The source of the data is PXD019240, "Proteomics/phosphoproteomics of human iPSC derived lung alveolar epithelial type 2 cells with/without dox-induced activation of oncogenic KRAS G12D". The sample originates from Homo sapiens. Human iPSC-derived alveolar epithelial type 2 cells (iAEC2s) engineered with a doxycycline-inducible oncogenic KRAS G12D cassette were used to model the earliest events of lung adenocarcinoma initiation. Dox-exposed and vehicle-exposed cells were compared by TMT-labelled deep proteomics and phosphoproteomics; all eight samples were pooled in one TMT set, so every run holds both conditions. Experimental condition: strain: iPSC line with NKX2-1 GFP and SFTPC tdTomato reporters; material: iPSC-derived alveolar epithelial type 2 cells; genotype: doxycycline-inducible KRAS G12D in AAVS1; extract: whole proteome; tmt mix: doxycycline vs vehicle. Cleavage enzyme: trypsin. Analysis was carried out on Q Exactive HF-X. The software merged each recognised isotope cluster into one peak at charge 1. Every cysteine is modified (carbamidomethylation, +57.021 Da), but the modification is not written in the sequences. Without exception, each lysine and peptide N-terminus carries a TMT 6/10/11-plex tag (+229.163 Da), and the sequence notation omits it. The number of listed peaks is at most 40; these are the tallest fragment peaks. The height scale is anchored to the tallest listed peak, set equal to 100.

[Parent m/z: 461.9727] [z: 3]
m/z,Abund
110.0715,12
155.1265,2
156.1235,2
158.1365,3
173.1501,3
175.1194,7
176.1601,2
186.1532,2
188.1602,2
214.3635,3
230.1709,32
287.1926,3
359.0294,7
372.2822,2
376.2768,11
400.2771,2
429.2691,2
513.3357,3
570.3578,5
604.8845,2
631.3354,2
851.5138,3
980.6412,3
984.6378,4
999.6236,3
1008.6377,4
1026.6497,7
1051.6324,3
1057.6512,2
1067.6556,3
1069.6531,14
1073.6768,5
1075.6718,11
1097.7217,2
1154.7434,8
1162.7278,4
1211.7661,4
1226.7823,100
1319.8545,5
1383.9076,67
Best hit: GLGKGHK
Estimated confidence: 90%
Not ruled out: none found
Modifications: only the fixed ones; Bonds covered: 5 of 6; Protein: Large ribosomal subunit protein eL15 (RPL15, P61313); Taxon: Homo sapiens; Neutral mass: 1382.896 Da; Residues the ladder does not order: G3-K4
Ions assigned: 110.0715 [Imm-H] | 230.1709 [intact tag] | 287.1926 [b1] | 372.2822 [a2] | 376.2768 [y1] | 400.2771 [b2] | 513.3357 [y2] | 570.3578 [y3] | 980.6412 [a6] | 984.6378 [y5] | 1008.6377 [b6] | 1097.7217 [y6] | 1383.9076 [precursor]